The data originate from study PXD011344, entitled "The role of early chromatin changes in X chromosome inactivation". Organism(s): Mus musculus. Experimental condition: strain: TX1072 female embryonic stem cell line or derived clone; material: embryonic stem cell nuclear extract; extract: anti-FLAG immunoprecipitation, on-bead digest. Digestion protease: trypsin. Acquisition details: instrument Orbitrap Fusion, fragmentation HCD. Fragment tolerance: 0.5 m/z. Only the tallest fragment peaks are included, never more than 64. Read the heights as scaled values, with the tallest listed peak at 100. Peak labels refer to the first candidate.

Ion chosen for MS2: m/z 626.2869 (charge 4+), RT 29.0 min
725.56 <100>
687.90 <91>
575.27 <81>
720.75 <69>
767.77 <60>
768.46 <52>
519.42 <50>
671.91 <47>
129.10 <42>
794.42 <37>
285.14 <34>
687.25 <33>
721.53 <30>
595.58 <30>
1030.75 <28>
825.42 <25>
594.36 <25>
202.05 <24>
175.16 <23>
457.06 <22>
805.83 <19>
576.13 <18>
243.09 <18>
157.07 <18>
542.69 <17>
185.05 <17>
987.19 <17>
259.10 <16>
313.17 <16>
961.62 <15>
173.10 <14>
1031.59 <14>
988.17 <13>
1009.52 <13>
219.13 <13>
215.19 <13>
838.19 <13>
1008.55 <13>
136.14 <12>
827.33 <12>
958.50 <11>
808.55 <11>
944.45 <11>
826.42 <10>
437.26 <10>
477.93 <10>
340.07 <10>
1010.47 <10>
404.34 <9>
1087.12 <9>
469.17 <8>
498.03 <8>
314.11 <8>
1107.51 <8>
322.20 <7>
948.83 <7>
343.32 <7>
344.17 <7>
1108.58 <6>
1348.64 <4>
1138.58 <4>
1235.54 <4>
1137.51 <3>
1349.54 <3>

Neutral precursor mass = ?
Take the m/z, subtract 1.00728, multiply what remains by 4, and you get 2501.118 Da.

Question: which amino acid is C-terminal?
Residue: arginine (R).

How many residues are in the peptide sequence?
The peptide has 21 residues.

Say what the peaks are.
136.14 is imm Y; 157.07 is y1-H2O; 175.16 is y1; 185.05 is b2-NH3; 202.05 is b2; 219.13 is y3++; 259.10 is b3; 313.17 is b4-NH3; 437.26 is y3; 671.91 is y10++; 687.25 is y16+++; 767.77 is y19+++; 825.42 is y6; 826.42 is y6 iso1; 987.19 is y15++; 1030.75 is y16++; 1087.12 is y17++

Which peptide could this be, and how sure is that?
1. SNGALSSEEREEEMKQMEVYR, 99%